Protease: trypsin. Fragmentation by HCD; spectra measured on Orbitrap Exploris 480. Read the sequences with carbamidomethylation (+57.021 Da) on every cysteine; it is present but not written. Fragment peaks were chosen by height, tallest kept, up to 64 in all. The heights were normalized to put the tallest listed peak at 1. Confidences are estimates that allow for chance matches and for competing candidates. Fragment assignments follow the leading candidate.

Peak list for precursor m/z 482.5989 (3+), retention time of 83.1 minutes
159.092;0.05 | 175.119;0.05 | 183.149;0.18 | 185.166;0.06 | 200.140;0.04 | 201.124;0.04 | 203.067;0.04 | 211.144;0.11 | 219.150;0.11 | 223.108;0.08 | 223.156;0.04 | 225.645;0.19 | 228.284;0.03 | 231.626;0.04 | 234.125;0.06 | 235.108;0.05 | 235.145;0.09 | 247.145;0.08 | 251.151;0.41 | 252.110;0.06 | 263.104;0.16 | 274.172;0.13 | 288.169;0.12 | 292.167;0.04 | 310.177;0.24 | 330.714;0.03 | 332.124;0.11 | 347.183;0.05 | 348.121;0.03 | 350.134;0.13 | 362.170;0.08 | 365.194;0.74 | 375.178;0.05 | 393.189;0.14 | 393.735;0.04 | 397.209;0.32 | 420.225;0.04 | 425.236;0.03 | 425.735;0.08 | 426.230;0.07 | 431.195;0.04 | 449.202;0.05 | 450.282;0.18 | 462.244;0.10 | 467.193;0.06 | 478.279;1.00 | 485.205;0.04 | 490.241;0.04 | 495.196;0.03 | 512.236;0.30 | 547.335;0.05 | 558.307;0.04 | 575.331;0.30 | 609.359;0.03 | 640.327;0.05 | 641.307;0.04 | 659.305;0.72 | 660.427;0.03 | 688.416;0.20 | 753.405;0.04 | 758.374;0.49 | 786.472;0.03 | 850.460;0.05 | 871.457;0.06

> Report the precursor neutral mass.
Neutral mass = 3 × (m/z − 1.00728) = 1444.775 Da.

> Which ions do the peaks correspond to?
* 310.177 = y2
* 397.209 = y3
* 512.236 = y4
* 659.305 = y5
* 758.374 = y6
* 871.457 = y7
* 251.151 = b2
* 365.194 = b3
* 478.279 = b4
* 575.331 = b5
* 288.169 = b5²⁺
* 688.416 = b6
* 292.167 = y2-H2O
* 347.183 = b3-H2O
* 558.307 = b5-NH3
* 223.156 = a2
* 450.282 = a4
* 547.335 = a5
* 183.149 = internal IP-CO
* 203.067 = internal DS
* 211.144 = internal IP
* 219.150 = internal VF-CO
* 235.108 = internal FD-CO
* 247.145 = internal VF
* 252.110 = internal HN
* 263.104 = internal FD
* 332.124 = internal FDS-H2O
* 350.134 = internal FDS
* 362.170 = internal VFD
* 449.202 = internal VFDS
* 462.244 = internal HNIP

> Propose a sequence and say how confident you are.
{"LHNIPIVFDSYK": "very high"}